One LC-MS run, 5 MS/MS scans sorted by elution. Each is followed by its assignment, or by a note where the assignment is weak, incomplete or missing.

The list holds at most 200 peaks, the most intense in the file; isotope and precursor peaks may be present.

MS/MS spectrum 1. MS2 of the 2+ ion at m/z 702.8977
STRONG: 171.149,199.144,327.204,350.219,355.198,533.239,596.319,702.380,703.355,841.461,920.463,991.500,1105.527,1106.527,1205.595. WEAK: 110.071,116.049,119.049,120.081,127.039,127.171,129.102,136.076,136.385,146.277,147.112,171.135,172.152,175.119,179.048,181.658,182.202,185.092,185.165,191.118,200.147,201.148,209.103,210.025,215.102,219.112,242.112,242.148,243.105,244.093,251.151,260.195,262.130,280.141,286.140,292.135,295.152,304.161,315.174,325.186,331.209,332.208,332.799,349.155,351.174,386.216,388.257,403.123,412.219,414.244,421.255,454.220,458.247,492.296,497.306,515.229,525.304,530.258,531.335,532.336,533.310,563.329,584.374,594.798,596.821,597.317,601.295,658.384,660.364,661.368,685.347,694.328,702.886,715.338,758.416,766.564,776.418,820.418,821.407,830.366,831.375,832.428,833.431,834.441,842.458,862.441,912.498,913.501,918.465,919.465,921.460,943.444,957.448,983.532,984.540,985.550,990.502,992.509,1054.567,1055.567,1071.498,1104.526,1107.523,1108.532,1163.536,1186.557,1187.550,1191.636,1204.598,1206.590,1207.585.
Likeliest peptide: VIHAAAPC[+57.0215]PVQIK as its M+1 isotope - 0.99
Assigned peaks:
| m/z | ion |
|---|---|
| 841.461 | y7 |
| 350.219 | b3 |
| 596.319 | y11++ |
| 596.821 | y11++ M+1 |
| 1054.567 | y10 |
| 842.458 | y7 M+1 |
| 912.498 | y8 |
| 983.532 | y9 |
| 110.071 | H immonium |
| 421.255 | b4 |
| 563.329 | b6 |
| 584.374 | y5 |
| 984.540 | y9 M+1 |
| 1055.567 | y10 M+1 |
| 492.296 | b5 |
| 913.501 | y8 M+1 |
| 129.102 | y1-H2O |
| 1191.636 | y11 |
| 185.165 | a2 |
| 985.550 | y9 M+2 |
| 147.112 | y1 |
| 820.418 | b8 |
| 332.208 | b3-H2O |
| 388.257 | y3 |
| 260.195 | y2 |

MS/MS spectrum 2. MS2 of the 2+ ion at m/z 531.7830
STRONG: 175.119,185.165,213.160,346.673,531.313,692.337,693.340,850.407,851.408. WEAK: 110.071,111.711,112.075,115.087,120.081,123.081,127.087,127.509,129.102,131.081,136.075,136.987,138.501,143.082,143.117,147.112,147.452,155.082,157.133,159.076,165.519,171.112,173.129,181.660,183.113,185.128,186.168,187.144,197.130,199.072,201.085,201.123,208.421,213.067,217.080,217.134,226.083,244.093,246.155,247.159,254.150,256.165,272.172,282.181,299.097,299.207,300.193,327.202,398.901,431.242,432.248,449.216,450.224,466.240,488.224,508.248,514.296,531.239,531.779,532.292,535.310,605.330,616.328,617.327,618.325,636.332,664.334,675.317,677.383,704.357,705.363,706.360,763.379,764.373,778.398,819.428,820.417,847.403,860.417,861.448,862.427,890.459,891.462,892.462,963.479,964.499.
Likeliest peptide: VISAPEW[+3.9949]TR - 0.90
Assigned peaks:
| m/z | ion |
|---|---|
| 850.407 | y7 |
| 185.165 | a2 |
| 692.337 | y5 |
| 851.408 | y7 M+1 |
| 175.119 | y1 |
| 346.673 | y5++ |
| 693.340 | y5 M+1 |
| 213.160 | b2 |
| 282.181 | b3-H2O |
| 763.379 | y6 |
| 173.129 | internal IS-CO |
| 201.123 | internal IS |
| 963.479 | y8 |
| 466.240 | y3 |
| 449.216 | y3-NH3 |
| 531.779 | precursor++ |
| 675.317 | y5-NH3 |
| 300.193 | b3 |
| 131.081 | internal SA-CO |
| 186.168 | a2 M+1 |
| 159.076 | internal SA |
| 450.224 | y3-NH3 M+1 |
| 183.113 | internal IS-H2O |

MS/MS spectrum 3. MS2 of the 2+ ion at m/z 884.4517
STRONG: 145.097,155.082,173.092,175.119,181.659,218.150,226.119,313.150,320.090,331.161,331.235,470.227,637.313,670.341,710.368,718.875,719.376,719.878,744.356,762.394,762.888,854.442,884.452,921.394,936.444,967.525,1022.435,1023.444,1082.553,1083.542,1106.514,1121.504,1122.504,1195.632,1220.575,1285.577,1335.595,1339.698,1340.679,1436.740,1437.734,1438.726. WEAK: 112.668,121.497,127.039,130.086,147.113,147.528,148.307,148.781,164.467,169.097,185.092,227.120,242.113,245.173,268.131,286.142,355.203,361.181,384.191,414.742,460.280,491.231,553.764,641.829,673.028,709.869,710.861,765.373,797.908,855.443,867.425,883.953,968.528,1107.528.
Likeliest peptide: ATASPGSLDLEQHELAK as its M+1 isotope - 0.99
Assigned peaks:
| m/z | ion |
|---|---|
| 884.452 | precursor++ M+1 |
| 719.376 | y13++ M+1 |
| 718.875 | y13++ |
| 1436.740 | y13 |
| 226.119 | b3-H2O |
| 1437.734 | y13 M+1 |
| 1082.553 | y9 |
| 173.092 | b2 |
| 967.525 | y8 |
| 719.878 | y13++ M+2 |
| 470.227 | internal PGSLD |
| 313.150 | b4-H2O |
| 1339.698 | y12 |
| 1438.726 | y13 M+2 |
| 145.097 | a2 |
| 762.394 | y14++ |
| 155.082 | b2-H2O |
| 331.161 | b4 |
| 331.235 | y3 |
| 670.341 | y12++ |
| 854.442 | y7 |
| 218.150 | y2 |
| 710.368 | y13-NH3++ |
| 1195.632 | y10 |
| 883.953 | precursor++ |
| 968.528 | y8 M+1 |
| 709.869 | y13-H2O++ |
| 147.113 | y1 |
| 641.829 | y11++ |
| 797.908 | y15++ |
| 460.280 | y4 |
| 855.443 | y7 M+1 |
| 185.092 | internal SP |
| 242.113 | internal SPG |
| 227.120 | b3-H2O M+1 |
| 130.086 | y1-NH3 |

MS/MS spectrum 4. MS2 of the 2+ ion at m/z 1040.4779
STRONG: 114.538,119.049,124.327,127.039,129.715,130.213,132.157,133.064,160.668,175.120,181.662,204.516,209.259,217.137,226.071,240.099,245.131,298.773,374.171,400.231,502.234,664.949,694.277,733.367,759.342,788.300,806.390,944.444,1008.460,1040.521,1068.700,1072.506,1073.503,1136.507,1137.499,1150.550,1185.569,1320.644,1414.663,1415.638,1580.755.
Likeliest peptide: MLEQVNDIQSNIDQM[+15.9949]ER as its M+1 isotope - 0.90
Assigned peaks:
| m/z | ion |
|---|---|
| 217.137 | a2 |
| 1136.507 | y9 |
| 1008.460 | y8 |
| 1073.503 | y9-CH4SO M+1 |
| 944.444 | y8-CH4SO |
| 1414.663 | y12-CH4SO |
| 502.234 | b4 |
| 694.277 | y5 |
| 374.171 | b3 |
| 1072.506 | y9-CH4SO |
| 245.131 | b2 |
| 175.120 | y1 |

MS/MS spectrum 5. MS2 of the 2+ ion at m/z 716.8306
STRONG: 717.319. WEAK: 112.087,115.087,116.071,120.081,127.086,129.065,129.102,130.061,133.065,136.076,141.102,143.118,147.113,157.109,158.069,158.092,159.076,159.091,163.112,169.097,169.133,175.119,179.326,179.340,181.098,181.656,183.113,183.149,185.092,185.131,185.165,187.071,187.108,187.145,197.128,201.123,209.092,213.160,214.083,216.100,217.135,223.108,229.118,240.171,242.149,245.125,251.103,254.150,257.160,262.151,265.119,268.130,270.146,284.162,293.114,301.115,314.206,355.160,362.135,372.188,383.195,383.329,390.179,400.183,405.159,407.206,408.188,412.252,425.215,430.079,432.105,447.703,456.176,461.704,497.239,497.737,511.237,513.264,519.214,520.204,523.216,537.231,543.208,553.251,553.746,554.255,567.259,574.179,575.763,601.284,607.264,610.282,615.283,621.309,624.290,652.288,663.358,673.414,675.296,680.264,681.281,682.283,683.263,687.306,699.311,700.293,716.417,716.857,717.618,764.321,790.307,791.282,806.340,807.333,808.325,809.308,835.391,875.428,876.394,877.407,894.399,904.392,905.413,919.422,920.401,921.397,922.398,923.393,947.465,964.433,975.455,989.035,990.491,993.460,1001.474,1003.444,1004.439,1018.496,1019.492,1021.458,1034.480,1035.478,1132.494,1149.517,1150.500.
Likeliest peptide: DAGGVLIELVEPAP plus an iron(III) ion in place of three protons (+52.911 Da), site not determined - 0.40; alternatively other - 0.60
Assigned peaks:
| m/z | ion |
|---|---|
| 301.115 | b4 |
| 116.071 | y1 |
| 169.097 | y2-H2O |
| 400.183 | b5 |
| 159.076 | a2 |
| 372.188 | a5 |
| 187.071 | b2 |
| 187.108 | y2 |
| 921.397 | b9 |
| 284.162 | y3 |
| 513.264 | b6 |
| 920.401 | y8 |
| 216.100 | a3 |

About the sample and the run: Organism(s): Mycobacterium tuberculosis H37Rv. The protease used was trypsin. Which instrument? Orbitrap Eclipse.